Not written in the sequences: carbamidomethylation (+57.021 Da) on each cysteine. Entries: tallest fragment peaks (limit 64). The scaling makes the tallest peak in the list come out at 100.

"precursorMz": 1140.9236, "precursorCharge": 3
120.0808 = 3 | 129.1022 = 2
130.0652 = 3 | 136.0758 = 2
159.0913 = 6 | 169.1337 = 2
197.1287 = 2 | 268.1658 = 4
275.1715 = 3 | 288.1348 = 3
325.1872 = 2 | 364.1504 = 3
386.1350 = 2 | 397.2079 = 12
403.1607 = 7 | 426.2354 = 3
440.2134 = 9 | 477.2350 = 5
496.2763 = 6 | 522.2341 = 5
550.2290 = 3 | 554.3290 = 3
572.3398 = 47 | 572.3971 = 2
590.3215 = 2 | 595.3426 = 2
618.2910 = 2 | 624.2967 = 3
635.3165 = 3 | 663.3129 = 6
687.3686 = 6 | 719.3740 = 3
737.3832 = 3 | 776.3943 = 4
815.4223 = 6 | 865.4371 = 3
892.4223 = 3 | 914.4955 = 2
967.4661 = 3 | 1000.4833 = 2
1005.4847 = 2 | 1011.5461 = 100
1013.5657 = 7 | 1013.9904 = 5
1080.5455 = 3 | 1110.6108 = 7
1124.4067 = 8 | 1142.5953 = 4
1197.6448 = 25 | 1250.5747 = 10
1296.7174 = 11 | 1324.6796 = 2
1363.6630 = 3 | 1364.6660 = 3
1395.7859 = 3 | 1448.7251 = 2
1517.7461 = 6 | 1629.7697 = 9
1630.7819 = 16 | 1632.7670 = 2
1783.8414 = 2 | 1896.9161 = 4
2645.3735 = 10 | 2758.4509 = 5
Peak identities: F immonium at 120.0808, y1-H2O at 129.1022, Y immonium at 136.0758, W immonium at 159.0913, int VP-CO at 169.1337, int VP at 197.1287, int PGL at 268.1658, y2 at 275.1715, b2 at 288.1348, int PVQ at 325.1872, int TDF at 364.1504, int PGLE at 397.2079, b3 at 403.1607, int PSIQ at 426.2354, int PVQD at 440.2134, int TDFL at 477.2350, int PGLEV at 496.2763, a4 at 522.2341, b4 at 550.2290, y5-H2O at 554.3290, y5 at 572.3398, y11-H2O(2+) at 590.3215, int PGLEVV at 595.3426, int PVQDPS at 624.2967, a5 at 635.3165, b5 at 663.3129, y6 at 687.3686, b6 at 776.3943, y7 at 815.4223, b15(2+) at 892.4223, y8 at 914.4955, y9 at 1011.5461, y10 at 1110.6108, y11 at 1197.6448, y12 at 1296.7174, y13 at 1395.7859, b13 at 1629.7697, b13+i at 1630.7819, b15 at 1783.8414, b16 at 1896.9161, y24 at 2645.3735, y25 at 2758.4509
ID: WTDFLISYADRFNPGLEVVSVPVQDPSIQK - very high, 99%
Modifications: none
Monoisotopic mass: 3419.7402 Da
Precursor error: +2.6 ppm
Backbone bonds with an ion: 18 of 29
Measured neutral mass: 3419.749 Da
Residues whose order the peaks leave open: W1-T2, S7-N13, P14-G15, P26-I28, Q29-K30

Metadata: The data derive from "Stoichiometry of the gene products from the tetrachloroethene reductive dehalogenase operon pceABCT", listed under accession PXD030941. Proteins were cut into peptides with trypsin. The instrument used was Orbitrap Exploris 480.